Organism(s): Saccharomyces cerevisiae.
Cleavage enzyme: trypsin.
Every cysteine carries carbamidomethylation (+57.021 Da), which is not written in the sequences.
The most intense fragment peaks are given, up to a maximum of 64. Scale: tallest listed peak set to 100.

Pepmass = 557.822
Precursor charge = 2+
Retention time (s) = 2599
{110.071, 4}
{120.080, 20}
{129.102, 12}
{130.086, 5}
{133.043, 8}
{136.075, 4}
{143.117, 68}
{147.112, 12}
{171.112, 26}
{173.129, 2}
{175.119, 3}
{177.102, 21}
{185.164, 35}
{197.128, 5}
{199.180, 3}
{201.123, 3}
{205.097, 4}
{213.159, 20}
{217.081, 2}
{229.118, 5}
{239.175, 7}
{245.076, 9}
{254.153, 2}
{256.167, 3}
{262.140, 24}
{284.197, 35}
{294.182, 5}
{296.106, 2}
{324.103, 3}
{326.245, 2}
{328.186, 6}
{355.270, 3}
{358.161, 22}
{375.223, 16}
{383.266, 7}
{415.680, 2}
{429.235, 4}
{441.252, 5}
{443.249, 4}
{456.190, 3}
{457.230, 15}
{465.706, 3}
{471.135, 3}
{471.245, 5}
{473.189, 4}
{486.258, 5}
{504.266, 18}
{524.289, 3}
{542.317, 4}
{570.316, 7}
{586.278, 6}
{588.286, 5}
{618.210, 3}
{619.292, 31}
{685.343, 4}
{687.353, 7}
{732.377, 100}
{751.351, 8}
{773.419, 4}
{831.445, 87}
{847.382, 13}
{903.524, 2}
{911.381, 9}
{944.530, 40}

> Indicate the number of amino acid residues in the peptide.
10 residues long.

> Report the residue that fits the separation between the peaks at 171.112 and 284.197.
Observed difference: 113.085. Matching residue: leucine or isoleucine (L/I). Residue mass: 113.084.

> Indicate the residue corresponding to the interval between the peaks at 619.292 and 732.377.
It works out to 113.085, which fits leucine or isoleucine (L/I) (residue mass 113.084).

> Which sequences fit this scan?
{"GIIVLDEIDK": "confident, 99%"}

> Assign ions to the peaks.
147.11 [y1]; 262.14 [y2]; 375.22 [y3]; 504.27 [y4]; 619.29 [y5]; 732.38 [y6]; 831.45 [y7]; 944.53 [y8]; 171.11 [b2]; 284.20 [b3]; 383.27 [b4]; 129.10 [y1-H2O]; 130.09 [y1-NH3]; 486.26 [y4-H2O]; 143.12 [a2]; 355.27 [a4]; 185.16 [IV-CO internal]; 201.12 [LD-CO internal]; 213.16 [IV internal]; 217.08 [DE-CO internal]; 229.12 [LD internal]; 245.08 [DE internal]; 326.25 [IIV internal]; 328.19 [VLD internal]; 358.16 [LDE internal]; 457.23 [VLDE internal]; 471.25 [LDEI internal]; 473.19 [DEID internal]
Further peaks fit a co-eluting peptide: GFCYM[Oxidation]FFK, charge 2, m/z 558.24; its peaks: 205.10 [b2]; 294.18 [y2]; 441.25 [y3]; 588.29 [y4]; 751.35 [y5]; 911.38 [y6]